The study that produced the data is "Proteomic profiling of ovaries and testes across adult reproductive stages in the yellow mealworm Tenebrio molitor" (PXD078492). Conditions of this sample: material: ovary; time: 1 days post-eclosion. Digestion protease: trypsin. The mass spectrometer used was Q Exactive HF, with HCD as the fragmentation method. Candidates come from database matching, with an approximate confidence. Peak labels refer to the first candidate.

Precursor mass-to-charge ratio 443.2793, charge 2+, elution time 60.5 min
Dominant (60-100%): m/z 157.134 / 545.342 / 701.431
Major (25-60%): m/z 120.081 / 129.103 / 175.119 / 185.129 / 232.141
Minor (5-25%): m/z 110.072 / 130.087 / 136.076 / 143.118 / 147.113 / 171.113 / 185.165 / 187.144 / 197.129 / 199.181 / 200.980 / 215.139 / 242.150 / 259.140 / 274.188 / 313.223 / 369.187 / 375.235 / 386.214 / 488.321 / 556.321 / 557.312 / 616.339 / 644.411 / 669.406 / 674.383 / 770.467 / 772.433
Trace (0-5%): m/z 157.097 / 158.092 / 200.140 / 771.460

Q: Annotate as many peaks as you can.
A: 175.119 = y1 | 375.235 = y3 | 488.321 = y4 | 545.342 = y5 | 644.411 = y6 | 701.431 = y7 | 185.129 = b2 | 242.150 = b3 | 158.092 = y1-NH3 | 259.140 = y2-NH3 | 157.134 = a2 | 129.103 = GV-CO internal | 143.118 = LG-CO internal | 157.097 = GV internal | 171.113 = LG internal

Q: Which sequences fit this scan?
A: ALGVGLVTR (confident, 99%)

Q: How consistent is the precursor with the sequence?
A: The deviation from the calculated m/z of 443.2795 is -0.3 ppm.